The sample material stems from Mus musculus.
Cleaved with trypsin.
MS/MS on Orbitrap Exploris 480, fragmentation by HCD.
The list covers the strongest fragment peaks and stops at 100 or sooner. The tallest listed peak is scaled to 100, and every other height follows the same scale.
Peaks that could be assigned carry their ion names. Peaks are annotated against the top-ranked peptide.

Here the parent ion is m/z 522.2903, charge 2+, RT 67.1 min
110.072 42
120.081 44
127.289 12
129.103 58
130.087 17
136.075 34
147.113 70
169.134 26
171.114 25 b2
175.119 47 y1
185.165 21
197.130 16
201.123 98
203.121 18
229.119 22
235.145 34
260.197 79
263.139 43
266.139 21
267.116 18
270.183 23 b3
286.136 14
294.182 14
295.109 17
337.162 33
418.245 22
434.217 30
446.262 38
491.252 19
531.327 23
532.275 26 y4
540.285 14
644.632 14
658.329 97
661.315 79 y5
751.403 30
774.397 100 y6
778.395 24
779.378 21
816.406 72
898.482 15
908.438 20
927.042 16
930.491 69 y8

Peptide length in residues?
The peptide is 9 residues long.

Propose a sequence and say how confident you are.
LGVLEEEVR
Assignment confidence: almost certain, 99%

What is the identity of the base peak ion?
The peak at m/z 774.397 is assigned to y6, which represents the last 6 residues (LEEEVR), charge 1+.